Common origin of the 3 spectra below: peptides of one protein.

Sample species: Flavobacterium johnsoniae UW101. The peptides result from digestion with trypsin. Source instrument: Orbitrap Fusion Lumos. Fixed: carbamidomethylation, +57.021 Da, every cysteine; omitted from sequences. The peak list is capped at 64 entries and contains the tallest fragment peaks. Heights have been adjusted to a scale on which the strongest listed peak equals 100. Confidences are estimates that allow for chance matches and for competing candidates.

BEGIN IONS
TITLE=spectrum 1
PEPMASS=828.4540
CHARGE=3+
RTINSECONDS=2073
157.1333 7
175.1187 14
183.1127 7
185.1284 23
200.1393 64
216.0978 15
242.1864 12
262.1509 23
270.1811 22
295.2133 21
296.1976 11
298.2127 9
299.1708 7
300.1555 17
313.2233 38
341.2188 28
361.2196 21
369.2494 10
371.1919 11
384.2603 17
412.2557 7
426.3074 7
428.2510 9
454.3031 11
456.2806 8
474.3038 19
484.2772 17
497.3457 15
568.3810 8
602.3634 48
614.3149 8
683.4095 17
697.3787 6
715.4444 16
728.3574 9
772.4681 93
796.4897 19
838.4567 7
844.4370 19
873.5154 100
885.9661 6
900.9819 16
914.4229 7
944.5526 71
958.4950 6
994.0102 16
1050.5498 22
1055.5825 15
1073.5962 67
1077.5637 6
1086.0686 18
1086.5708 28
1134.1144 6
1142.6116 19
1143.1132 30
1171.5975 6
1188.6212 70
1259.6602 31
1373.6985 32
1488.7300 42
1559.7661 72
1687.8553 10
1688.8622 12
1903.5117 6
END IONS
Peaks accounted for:
- 157.1333: internal-LA-CO
- 175.1187: y1
- 183.1127: b2-NH3
- 185.1284: internal-LA
- 200.1393: b2
- 242.1864: internal-KL
- 262.1509: y2
- 295.2133: b3-H2O
- 296.1976: b3-NH3
- 298.2127: internal-LAL
- 299.1708: internal-GIQ
- 300.1555: internal-LAD
- 313.2233: b3
- 341.2188: internal-QIV
- 361.2196: y3
- 369.2494: internal-LALA
- 371.1919: internal-ALAD
- 384.2603: b4
- 412.2557: internal-GIQI
- 426.3074: internal-KLAL
- 428.2510: internal-ADLK
- 454.3031: internal-IQIV
- 474.3038: y4
- 497.3457: b5
- 568.3810: b6
- 602.3634: y5
- 683.4095: b7
- 715.4444: y6
- 772.4681: y7
- 796.4897: b8
- 844.4370: y16++
- 873.5154: y8
- 900.9819: y17++
- 944.5526: y9
- 958.4950: y18++
- 994.0102: y19++
- 1050.5498: y20++
- 1055.5825: y10-H2O
- 1073.5962: y10
- 1077.5637: y21-NH3++
- 1086.0686: y21++
- 1086.5708: y21++ isotope
- 1142.6116: y22++
- 1143.1132: y22++ isotope
- 1171.5975: y11-NH3
- 1188.6212: y11
- 1259.6602: y12
- 1373.6985: y13
- 1488.7300: y14
- 1559.7661: y15
- 1687.8553: y16
- 1688.8622: y16 isotope
Candidate: AKLALADLKADNADEATGIQIVSR (0.99)

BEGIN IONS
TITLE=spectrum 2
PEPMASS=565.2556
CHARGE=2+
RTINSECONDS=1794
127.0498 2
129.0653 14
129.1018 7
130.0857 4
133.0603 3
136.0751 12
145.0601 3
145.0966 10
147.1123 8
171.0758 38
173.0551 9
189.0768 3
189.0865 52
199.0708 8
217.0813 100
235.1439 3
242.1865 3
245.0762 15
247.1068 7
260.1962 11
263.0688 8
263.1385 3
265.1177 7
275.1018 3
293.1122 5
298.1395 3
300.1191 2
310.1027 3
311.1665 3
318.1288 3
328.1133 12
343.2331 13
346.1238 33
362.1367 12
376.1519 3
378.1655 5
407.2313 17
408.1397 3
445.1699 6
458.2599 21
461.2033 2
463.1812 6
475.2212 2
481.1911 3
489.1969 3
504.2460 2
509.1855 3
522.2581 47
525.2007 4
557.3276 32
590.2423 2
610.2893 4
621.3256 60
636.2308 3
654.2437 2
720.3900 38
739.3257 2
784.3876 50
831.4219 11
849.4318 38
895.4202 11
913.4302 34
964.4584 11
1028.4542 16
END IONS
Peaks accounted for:
- 129.1018: y1-H2O
- 130.0857: y1-NH3
- 136.0751: imm Y
- 147.1123: y1
- 189.0865: a2
- 199.0708: b2-H2O
- 217.0813: b2
- 235.1439: internal-YV-CO
- 242.1865: y2-H2O
- 245.0762: internal-DE
- 260.1962: y2
- 263.0688: internal-DM[+15.9949]
- 263.1385: internal-YV
- 265.1177: internal-EY-CO
- 275.1018: internal-EY-H2O
- 293.1122: internal-EY
- 311.1665: y5++
- 318.1288: a3
- 328.1133: b3-H2O
- 343.2331: y3-CH4SO
- 346.1238: b3
- 362.1367: internal-VDM[+15.9949]
- 376.1519: internal-DM[+15.9949]L
- 378.1655: internal-YVD
- 407.2313: y3
- 408.1397: internal-DEY
- 458.2599: y4-CH4SO
- 475.2212: internal-VDM[+15.9949]L
- 481.1911: a4
- 504.2460: y4-H2O
- 509.1855: b4
- 522.2581: y4
- 525.2007: internal-YVDM[+15.9949]
- 557.3276: y5-CH4SO
- 590.2423: b5-H2O
- 621.3256: y5
- 720.3900: y6-CH4SO
- 784.3876: y6
- 849.4318: y7-CH4SO
- 895.4202: y7-H2O
- 913.4302: y7
- 964.4584: y8-CH4SO
- 1028.4542: y8
Candidate: TDEYVDM[+15.9949]LK (0.99)

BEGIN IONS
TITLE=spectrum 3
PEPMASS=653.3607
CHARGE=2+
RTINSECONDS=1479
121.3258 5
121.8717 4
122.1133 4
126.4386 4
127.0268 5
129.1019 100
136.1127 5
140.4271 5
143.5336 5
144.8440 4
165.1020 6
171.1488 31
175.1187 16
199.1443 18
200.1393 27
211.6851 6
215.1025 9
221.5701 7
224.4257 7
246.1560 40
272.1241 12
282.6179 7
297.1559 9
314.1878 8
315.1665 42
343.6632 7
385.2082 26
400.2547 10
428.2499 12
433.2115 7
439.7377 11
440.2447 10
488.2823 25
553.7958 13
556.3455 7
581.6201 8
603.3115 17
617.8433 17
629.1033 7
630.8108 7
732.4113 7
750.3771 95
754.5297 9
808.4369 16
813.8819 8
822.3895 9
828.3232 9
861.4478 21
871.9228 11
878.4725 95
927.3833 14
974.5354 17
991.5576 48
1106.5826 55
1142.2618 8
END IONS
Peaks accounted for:
- 175.1187: y1
- 200.1393: b2
- 246.1560: y2
- 297.1559: b3-H2O
- 315.1665: b3
- 400.2547: a4
- 428.2499: b4
- 439.7377: y7++
- 488.2823: y4
- 553.7958: y9++
- 556.3455: b5
- 603.3115: y5
- 617.8433: y10++
- 750.3771: y6
- 861.4478: y7-NH3
- 878.4725: y7
- 974.5354: y8-NH3
- 991.5576: y8
- 1106.5826: y9
Candidate: AKDIKFDIEAR (0.99)

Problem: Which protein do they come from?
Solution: Chaperonin GroEL (groEL, A5FIV1).

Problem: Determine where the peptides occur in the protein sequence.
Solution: AKDIKFDIEAR (2-12), AKLALADLKADNADEATGIQIVSR (422-445), TDEYVDMLK (482-490).

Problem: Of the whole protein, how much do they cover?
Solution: 44/543 residues (8%).